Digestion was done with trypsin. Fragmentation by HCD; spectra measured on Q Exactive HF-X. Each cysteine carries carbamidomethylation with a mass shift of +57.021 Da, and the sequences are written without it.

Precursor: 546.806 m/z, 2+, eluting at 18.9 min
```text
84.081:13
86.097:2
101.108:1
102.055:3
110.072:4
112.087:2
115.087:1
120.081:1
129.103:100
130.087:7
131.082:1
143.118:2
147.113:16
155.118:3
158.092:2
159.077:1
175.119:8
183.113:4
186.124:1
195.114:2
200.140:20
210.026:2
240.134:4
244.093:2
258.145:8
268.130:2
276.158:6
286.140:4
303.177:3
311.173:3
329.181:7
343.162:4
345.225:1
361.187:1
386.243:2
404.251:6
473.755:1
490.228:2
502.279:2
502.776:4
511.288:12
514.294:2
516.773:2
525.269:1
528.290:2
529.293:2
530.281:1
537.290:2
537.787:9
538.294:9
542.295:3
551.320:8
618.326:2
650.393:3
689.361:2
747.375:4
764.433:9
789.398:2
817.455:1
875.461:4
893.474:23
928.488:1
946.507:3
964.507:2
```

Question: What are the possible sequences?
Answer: AKENVFKEK - 0.99

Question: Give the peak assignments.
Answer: imm. K-NH3 at 84.081; imm. K at 101.108; imm. E at 102.055; imm. F at 120.081; y1-H2O at 129.103; y1-NH3 at 130.087; y1 at 147.113; b2-NH3 at 183.113; b2 at 200.140; int(EN) at 244.093; y2-H2O at 258.145; y2 at 276.158; b3-H2O at 311.173; b3 at 329.181; int(ENV) at 343.162; int(NVF) at 361.187; y3-H2O at 386.243; y3 at 404.251; b8^2 at 473.755; int(ENVF) at 490.228; y8-H2O^2 at 502.279; y8-NH3^2 at 502.776; y8^2 at 511.288; b5-NH3 at 525.269; precursor-NH3^2 at 538.294; b5 at 542.295; y4 at 551.320; y5 at 650.393; b6 at 689.361; y6 at 764.433; b7 at 817.455; y7-H2O at 875.461; y7 at 893.474; b8-H2O at 928.488; b8 at 946.507

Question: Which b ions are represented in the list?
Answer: b2, b3, b5, b6, b7 and b8.

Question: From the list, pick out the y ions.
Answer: y1, y2, y3, y4, y5, y6, y7 and y8.